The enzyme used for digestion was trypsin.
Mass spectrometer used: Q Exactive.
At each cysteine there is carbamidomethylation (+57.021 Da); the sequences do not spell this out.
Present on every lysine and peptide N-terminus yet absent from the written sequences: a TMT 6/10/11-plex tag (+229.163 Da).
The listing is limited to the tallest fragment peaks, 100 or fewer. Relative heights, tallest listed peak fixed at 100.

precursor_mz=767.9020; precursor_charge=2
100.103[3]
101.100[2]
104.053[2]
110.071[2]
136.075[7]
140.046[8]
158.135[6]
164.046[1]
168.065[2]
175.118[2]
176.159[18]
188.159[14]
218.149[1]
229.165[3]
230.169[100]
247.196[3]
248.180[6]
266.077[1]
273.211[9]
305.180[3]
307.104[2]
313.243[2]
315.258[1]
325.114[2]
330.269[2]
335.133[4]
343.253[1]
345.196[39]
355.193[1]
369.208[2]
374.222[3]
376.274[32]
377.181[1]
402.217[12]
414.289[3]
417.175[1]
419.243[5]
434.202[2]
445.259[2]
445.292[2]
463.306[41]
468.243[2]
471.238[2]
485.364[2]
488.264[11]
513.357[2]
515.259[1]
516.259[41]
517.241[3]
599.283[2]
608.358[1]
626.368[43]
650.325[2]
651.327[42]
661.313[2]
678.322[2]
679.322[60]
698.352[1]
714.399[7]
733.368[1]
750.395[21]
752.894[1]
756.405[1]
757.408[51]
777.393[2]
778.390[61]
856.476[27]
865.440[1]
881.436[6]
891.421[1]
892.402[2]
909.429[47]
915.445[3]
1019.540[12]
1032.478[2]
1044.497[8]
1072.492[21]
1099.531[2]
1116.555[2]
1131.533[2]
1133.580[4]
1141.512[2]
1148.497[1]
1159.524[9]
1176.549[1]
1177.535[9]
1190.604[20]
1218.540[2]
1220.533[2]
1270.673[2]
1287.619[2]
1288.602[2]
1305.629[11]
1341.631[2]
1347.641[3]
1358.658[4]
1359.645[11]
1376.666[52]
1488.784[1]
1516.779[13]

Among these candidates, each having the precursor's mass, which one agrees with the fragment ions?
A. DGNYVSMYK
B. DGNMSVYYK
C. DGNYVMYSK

Candidate C: DGNYVMYSK.

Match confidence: 99%
Annotated peaks:
imm. M: 104.053
imm. Y: 136.075
whole tag: 230.169
int(GNY): 335.133
b1: 345.196
a2: 374.222
y1: 376.274
int(NYV): 377.181
b2: 402.217
int(GNYV): 434.202
y2-H2O: 445.292
y2: 463.306
a3: 488.264
b3: 516.259
y3-H2O: 608.358
y3: 626.368
a4: 651.327
b4-H2O: 661.313
b4: 679.322
a5: 750.395
y4: 757.408
b5: 778.390
y5: 856.476
a6: 881.436
b6-H2O: 891.421
b6-NH3: 892.402
b6: 909.429
y6: 1019.540
a7: 1044.497
b7: 1072.492
y7-NH3: 1116.555
a8: 1131.533
y7: 1133.580
b8-H2O: 1141.512
b8: 1159.524
y8: 1190.604